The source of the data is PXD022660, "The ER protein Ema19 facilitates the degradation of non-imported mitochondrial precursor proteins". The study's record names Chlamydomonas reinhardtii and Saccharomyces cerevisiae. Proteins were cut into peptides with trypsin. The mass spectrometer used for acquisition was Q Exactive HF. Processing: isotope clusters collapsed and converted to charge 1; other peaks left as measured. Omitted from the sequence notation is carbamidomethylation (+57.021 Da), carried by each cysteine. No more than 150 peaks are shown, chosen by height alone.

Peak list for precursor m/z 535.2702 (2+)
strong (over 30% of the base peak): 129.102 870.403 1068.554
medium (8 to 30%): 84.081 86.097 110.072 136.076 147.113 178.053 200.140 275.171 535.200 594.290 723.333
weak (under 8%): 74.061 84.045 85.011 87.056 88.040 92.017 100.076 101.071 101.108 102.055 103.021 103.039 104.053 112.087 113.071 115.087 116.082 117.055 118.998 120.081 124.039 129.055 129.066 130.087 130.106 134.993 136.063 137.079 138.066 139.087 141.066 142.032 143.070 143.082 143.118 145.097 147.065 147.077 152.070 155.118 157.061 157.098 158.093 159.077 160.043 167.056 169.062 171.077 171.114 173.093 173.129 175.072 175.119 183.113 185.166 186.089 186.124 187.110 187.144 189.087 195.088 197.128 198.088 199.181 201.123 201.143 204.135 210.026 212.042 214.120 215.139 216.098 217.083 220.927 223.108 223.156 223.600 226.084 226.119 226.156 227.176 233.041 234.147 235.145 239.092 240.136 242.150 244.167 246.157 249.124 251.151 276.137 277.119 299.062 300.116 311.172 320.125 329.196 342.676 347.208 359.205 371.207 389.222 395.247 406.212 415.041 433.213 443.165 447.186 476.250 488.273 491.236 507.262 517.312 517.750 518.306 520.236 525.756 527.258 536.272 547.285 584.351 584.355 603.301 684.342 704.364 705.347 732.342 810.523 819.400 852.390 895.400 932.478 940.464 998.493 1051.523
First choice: AKFESTMAGK, probability 99%
PTMs: none | Precursor error: -1.4 ppm | Share of listed intensity explained: 48% | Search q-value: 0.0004 | Order taken from the database: none
Labelled peaks: immonium T = 74.061 | immonium E-H2O = 84.045 | immonium K-NH3 = 84.081 | immonium K = 101.108 | immonium E = 102.055 | immonium M = 104.053 | immonium F = 120.081 | y1-H2O = 129.102 | y1-NH3 = 130.087 | y1-H2O isotope = 130.106 | y1 = 147.113 | b2-NH3 = 183.113 | y2-H2O = 186.124 | y2-NH3 = 187.110 | b2 = 200.140 | b2 isotope = 201.143 | y2 = 204.135 | y3 = 275.171 | int(STM) = 320.125 | b3-H2O = 329.196 | b3 = 347.208 | y4 = 406.212 | b4 = 476.250 | y9-NH3++ = 491.236 | y5 = 507.262 | y6 = 594.290 | y7 = 723.333 | y8-H2O = 852.390 | y8 = 870.403 | y9 = 998.493